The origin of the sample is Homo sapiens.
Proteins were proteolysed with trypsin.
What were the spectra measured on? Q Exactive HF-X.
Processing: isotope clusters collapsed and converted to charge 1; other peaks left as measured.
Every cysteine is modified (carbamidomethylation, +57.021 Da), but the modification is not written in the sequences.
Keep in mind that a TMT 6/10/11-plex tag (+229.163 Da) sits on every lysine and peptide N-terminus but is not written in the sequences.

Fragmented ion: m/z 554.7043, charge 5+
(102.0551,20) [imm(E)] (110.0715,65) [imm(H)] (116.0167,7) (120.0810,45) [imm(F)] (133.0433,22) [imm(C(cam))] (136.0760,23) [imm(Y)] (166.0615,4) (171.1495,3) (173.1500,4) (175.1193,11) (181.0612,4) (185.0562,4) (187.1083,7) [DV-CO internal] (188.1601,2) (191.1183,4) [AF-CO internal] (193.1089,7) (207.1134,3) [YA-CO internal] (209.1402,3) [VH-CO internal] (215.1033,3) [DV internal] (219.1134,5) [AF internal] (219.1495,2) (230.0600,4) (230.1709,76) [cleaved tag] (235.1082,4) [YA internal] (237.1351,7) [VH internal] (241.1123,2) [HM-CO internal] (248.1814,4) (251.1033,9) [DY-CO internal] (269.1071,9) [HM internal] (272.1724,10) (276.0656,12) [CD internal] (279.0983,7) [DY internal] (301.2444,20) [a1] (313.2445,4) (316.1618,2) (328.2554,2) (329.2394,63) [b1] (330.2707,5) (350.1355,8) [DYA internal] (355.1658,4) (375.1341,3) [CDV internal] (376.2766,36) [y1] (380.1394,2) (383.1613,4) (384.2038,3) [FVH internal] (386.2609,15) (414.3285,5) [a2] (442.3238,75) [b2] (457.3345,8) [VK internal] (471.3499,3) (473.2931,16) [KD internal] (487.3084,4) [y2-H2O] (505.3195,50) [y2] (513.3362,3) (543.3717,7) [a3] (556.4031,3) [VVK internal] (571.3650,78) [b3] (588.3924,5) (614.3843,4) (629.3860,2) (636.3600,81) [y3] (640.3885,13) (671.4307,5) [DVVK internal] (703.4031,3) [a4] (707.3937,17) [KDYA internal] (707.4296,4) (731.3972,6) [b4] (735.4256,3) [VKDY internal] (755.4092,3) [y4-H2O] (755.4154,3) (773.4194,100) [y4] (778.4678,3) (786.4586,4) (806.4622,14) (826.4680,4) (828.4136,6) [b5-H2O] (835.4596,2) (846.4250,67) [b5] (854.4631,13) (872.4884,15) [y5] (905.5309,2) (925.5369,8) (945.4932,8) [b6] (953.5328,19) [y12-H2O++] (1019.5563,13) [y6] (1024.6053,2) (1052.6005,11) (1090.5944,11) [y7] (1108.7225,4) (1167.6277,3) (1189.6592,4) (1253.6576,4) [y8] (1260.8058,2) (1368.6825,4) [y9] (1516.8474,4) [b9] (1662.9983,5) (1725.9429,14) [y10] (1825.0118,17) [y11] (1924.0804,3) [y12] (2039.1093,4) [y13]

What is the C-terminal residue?
K = lysine.

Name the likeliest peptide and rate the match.
VIECDVVKDYAFVHMEK, confident

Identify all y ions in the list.
y1, y2, y3, y4, y5, y6, y7, y8, y9, y10, y11, y12 and y13.